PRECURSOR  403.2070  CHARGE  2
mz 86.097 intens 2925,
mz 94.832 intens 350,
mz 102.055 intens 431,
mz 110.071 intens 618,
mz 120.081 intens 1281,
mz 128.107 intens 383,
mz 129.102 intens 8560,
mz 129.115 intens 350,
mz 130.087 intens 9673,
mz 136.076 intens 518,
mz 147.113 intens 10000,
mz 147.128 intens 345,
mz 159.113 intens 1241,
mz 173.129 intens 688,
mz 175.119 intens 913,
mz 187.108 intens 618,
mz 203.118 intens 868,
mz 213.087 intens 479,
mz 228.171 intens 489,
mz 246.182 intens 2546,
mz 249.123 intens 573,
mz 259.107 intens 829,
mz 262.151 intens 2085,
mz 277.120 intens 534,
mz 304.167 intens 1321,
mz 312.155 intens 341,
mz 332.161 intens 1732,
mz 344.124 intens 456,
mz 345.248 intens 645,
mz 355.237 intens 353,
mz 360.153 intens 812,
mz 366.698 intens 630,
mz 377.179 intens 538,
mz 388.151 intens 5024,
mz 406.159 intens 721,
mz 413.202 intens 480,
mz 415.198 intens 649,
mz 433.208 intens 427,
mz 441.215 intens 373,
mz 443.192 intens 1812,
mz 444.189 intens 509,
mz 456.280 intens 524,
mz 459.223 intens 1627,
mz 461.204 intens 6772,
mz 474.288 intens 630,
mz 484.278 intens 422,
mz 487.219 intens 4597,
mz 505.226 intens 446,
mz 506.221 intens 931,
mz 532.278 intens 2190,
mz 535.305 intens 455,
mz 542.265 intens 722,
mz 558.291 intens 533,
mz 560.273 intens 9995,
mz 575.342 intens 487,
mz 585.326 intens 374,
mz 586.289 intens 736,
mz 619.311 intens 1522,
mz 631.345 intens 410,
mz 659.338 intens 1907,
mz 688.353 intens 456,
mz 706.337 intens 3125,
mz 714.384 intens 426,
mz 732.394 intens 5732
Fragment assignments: 175.119 y1+, 262.151 y2+, 377.179 y3+, 506.221 y4+, 619.311 y5+, 706.337 y6+, 187.108 b2+, 360.153 y3-NH3+, 159.113 a2+, 86.097 Imm-L/I, 102.055 Imm-E, 129.115 Imm-R
Match: VSLEDSR (fairly high)
Modified residues: none
Molecular formula: C32H56N10O14
Monoisotopic mass: 804.3977 Da
Share of listed intensity explained: 14%
Measured neutral mass: 804.399 Da

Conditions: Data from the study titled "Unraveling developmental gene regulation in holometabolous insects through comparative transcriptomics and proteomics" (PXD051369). Sampled organism(s): Bombyx mori. The sample: material: whole animal; time: pupa, day 3 post-pupation; stage: pupa. Enzyme: trypsin. Note that the data were acquired on Orbitrap Exploris 480 with HCD fragmentation.